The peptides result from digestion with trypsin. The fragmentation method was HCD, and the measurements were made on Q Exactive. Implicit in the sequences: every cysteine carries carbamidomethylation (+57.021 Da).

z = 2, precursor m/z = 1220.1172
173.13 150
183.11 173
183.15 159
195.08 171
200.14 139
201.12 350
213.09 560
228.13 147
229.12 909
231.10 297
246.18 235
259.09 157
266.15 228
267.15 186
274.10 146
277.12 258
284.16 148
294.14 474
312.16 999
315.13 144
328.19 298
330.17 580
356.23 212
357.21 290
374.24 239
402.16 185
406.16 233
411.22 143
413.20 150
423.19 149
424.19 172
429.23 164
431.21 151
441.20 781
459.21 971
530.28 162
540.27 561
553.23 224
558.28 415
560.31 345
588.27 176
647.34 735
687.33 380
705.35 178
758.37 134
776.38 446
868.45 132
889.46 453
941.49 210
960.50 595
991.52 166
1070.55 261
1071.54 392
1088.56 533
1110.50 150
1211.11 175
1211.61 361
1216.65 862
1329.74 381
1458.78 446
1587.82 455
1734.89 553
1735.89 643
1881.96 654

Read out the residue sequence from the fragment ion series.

The precursor sits at m/z 1220.1172 with charge 2+, so the neutral mass is 2438.220 Da.

y-ion series, C-terminus onward, starting at 19.018 (water plus a proton):
y2 246.18: +227.16 = tentatively K + V, order unknown
y3 374.24: +128.06 = Q
y ion 560.31: +186.07 = tentatively W, or A + D, or E + G, order unknown
y ion 647.34: +87.03 = S
y ion 776.38: +129.04 = E
y ion 889.46: +113.08 = L/I
y ion 960.50: +71.04 = A
y ion 1088.56: +128.06 = Q
y ion 1216.65: +128.09 = K
y ion 1329.74: +113.09 = L/I
y ion 1458.78: +129.04 = E
y ion 1587.82: +129.04 = E
y ion 1734.89: +147.07 = F
y ion 1881.96: +147.07 = F
Spacing between the final y ion and MH+: 557.27 = a gap (residues unknown)

b series, N-terminal end first, starting from the mass of a proton (1.007):
b2 231.10: +230.09 = tentatively E + T, or M + V, order unknown
b3 330.17: +99.07 = V
b4 459.21: +129.04 = E
b5 558.28: +99.07 = V
b6 705.35: +147.07 = F
b ion 1110.50: +405.15 = a gap (residues unknown)

The steps fix [gap 230.09]VEVFFEELKQALES[gap 186.07]Q[gap 227.16], where a mass stands for residues that they leave open. Mass does not tell L from I, so L stands for either.

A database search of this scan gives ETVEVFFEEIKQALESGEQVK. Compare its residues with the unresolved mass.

ET weighs 230.090, for the gap of 230.09.
GE weighs 186.064, for the gap of 186.07.
VK weighs 227.163, for the gap of 227.16.
Total: 2438.222 Da calculated, 2438.220 Da from the precursor.

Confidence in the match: 99%
Ions assigned: 173.13 (internal TV-CO), 183.11 (internal TV-H2O), 200.14 (internal QV-CO), 201.12 (internal TV), 213.09 (b2-H2O), 228.13 (internal QV), 229.12 (internal VE), 231.10 (b2), 246.18 (y2), 259.09 (internal EE), 274.10 (internal ESG), 277.12 (internal FE), 312.16 (b3-H2O), 315.13 (internal GEQ), 328.19 (internal VEV), 330.17 (b3), 356.23 (y3-H2O), 357.21 (y3-NH3), 374.24 (y3), 402.16 (internal SGEQ), 406.16 (internal FEE), 424.19 (internal FFE), 429.23 (internal TVEV), 431.21 (a4), 441.20 (b4-H2O), 459.21 (b4), 530.28 (a5), 540.27 (b5-H2O), 553.23 (internal FFEE), 558.28 (b5), 560.31 (y5), 647.34 (y6), 687.33 (b6-H2O), 705.35 (b6), 758.37 (y7-H2O), 776.38 (y7), 889.46 (y8), 941.49 (y16 2+), 960.50 (y9), 1070.55 (y10-H2O), 1071.54 (y10-NH3), 1088.56 (y10), 1110.50 (b9), 1211.11 (p-H2O 2+), 1211.61 (p-NH3 2+), 1216.65 (y11), 1329.74 (y12), 1458.78 (y13), 1587.82 (y14), 1734.89 (y15), 1735.89 (y15 isotope), 1881.96 (y16)